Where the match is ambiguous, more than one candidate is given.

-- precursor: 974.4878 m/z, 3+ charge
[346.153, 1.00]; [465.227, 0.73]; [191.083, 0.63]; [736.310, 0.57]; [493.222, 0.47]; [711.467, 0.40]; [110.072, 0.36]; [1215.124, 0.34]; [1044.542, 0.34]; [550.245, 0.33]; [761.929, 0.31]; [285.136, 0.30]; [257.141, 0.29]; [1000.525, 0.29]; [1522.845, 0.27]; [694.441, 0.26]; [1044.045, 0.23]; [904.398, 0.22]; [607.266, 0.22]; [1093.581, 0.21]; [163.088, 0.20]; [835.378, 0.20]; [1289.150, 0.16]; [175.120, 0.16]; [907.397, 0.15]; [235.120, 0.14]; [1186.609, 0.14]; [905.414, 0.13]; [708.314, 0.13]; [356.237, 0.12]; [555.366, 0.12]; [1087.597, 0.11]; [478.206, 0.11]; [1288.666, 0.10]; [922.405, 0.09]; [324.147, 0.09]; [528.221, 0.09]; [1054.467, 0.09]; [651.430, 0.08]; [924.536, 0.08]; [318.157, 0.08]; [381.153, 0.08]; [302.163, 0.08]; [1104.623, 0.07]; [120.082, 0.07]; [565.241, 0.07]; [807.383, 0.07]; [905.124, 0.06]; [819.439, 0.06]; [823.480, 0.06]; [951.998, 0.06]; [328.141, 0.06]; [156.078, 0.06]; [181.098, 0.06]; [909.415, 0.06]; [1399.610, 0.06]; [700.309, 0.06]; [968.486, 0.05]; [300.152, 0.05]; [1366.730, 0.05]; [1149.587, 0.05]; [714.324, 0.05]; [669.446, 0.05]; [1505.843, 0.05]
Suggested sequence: (pyro)-QPHFGGEVSPHQDASFLYTEPLGRVLG [90%]
Calculated mass: 2920.4144 Da
Error: +9.3 ppm
Intensity explained: 86%
Backbone bonds with an ion: 13 of 26
Fragment assignments:
imm H: 110.072
imm F: 120.082
a2+: 181.098
b2-H2O+: 191.083
internal PH: 235.120
internal HF-CO: 257.141
internal HF: 285.136
a3+: 318.157
b3-H2O+: 328.141
b3+: 346.153
y7++: 356.237
internal HQD: 381.153
a4+: 465.227
internal PHQD: 478.206
b4+: 493.222
b5+: 550.245
b6+: 607.266
y7-NH3+: 694.441
b13++: 700.309
a7+: 708.314
y7+: 711.467
b7+: 736.310
y14++: 761.929
a8+: 807.383
y15++: 819.439
y8-NH3+: 823.480
b8+: 835.378
b9-H2O+: 904.398
y25+++: 905.124
b17++: 909.415
b9+: 922.405
y9-NH3+: 924.536
y17++: 951.998
p-H2O+++: 968.486
y18++: 1000.525
y19++: 1044.045
y19++ iso1: 1044.542
y10-NH3+: 1087.597
y20++: 1093.581
y10+: 1104.623
y21-NH3++: 1149.587
y22++: 1186.609
y23++: 1215.124
y24++: 1288.666
b13+: 1399.610
y14-NH3+: 1505.843
y14+: 1522.845

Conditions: Sample organism: Homo sapiens. Frag. method: HCD.